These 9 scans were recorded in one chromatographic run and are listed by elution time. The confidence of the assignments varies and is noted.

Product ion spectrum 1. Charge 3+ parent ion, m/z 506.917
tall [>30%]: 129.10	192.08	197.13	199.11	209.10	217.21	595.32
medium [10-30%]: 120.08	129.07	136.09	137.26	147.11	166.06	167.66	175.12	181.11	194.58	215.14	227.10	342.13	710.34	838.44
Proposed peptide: AHPEM[Oxidation]VKDAYSVR (0.90)
Share of listed intensity explained: 31%
Fragment annotation: 209.10 [b(2)]; 595.32 [y(5)]; 710.34 [y(6)]; 175.12 [y(1)]; 181.11 [a(2)]; 838.44 [y(7)]

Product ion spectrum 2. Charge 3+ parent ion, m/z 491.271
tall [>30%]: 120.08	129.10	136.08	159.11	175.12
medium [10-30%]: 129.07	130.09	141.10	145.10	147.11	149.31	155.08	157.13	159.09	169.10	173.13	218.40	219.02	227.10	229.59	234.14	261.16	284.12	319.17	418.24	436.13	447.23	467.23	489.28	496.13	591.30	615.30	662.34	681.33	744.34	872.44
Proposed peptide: KKPEEVVAIEDSK (0.90)
Share of listed intensity explained: 24%
Fragment annotation: 129.10 [b(2)^2]; 147.11 [y(1)]; 662.34 [y(6)]; 234.14 [y(2)]; 130.09 [y(1)-NH3]; 591.30 [y(5)]

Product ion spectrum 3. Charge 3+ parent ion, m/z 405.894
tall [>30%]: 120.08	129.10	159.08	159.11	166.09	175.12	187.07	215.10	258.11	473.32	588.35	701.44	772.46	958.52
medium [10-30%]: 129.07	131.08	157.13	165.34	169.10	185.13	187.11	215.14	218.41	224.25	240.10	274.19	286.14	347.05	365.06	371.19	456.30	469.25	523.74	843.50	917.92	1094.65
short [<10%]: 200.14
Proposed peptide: not identified

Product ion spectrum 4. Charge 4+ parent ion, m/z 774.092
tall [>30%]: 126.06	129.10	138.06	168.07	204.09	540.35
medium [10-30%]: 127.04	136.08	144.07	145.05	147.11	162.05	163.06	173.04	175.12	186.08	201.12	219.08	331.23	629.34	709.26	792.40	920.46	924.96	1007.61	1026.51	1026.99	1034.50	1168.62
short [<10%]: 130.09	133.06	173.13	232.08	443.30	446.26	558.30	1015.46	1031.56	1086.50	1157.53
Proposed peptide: not identified

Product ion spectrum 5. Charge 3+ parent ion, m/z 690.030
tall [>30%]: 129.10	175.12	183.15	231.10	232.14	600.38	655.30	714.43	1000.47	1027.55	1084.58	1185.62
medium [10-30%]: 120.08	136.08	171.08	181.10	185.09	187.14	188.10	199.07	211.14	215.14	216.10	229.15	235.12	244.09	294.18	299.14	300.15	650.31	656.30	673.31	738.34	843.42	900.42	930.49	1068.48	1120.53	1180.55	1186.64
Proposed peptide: QSTLNEPITGPSENPSLKR (0.99)
Share of listed intensity explained: 37% | From protein: Uncharacterized protein (ALT_6244, A0AAN4PLL3) | Protein positions: 8-26
Fragment annotation: 1185.62 [y(11)]; 600.38 [y(5)]; 1084.58 [y(10)]; 655.30 [b(6)-H2O]; 175.12 [y(1)]; 714.43 [y(6)]; 1027.55 [y(9)]; 656.30 [b(6)-NH3]; 930.49 [y(8)]; 216.10 [b(2)]; 199.07 [b(2)-NH3]; 299.14 [b(3)-H2O]; 673.31 [b(6)]; 188.10 [a(2)]

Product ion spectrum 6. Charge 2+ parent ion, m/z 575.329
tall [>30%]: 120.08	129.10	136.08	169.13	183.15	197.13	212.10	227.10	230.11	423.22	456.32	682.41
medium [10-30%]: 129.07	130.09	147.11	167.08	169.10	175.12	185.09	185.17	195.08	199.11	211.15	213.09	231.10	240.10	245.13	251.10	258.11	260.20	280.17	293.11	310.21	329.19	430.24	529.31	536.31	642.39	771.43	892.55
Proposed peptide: QEPIPEPVIK (0.90)
Share of listed intensity explained: 40%
Fragment annotation: 456.32 [y(4)]; 682.41 [y(6)]; 129.10 [y(1)-H2O]; 230.11 [a(2)]; 423.22 [internal PEPV]; 240.10 [b(2)-H2O]; 260.20 [y(2)]; 892.55 [y(8)]; 258.11 [b(2)]; 147.11 [y(1)]; 536.31 [internal PEPVI]; 310.21 [internal PVI]; 130.09 [y(1)-NH3]

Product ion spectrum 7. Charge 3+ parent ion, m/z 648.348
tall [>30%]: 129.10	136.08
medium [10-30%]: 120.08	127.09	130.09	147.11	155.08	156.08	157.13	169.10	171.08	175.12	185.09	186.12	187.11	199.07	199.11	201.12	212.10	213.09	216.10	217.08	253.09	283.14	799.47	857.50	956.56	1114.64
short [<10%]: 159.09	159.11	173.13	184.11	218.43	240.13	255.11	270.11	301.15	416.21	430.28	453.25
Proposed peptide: GGVSGALDTASAVNNAKLAAR (0.65); alternatively GGVSGAIDTASAVNNAKLAAR (0.20)
These differ only by I and L, which have the same mass.
Fragment annotation for the leading candidate: 175.12 [y(1)]; 956.56 [y(9)]; 186.12 [a(3)]; 283.14 [b(4)-H2O]; 857.50 [y(8)]; 1114.64 [y(11)]; 430.28 [y(4)]; 301.15 [b(4)]

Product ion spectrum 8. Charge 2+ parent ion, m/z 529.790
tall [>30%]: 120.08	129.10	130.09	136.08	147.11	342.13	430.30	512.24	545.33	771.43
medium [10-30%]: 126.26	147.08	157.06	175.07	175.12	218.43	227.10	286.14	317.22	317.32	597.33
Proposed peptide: SSIPEDLGLK (0.98)
Share of listed intensity explained: 66%
Fragment annotation: 771.43 [y(7)]; 129.10 [y(1)-H2O]; 342.13 [internal PED]; 430.30 [y(4)]; 545.33 [y(5)]; 130.09 [y(1)-NH3]; 512.24 [internal PEDLG]; 147.11 [y(1)]; 317.22 [y(3)]; 147.08 [a(2)]; 157.06 [b(2)-H2O]; 286.14 [internal DLG]; 175.07 [b(2)]

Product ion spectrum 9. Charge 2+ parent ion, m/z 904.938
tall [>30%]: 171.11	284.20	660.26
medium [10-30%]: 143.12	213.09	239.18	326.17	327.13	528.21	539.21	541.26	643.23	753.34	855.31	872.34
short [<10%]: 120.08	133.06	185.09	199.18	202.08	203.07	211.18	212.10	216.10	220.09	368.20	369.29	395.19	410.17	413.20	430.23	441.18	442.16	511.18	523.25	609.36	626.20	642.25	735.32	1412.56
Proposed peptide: unassigned

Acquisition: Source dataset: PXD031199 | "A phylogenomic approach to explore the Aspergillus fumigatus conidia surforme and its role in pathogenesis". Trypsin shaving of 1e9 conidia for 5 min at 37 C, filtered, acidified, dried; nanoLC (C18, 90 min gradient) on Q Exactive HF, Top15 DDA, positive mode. The proteins had been digested by trypsin. Instrument of acquisition: Q Exactive HF.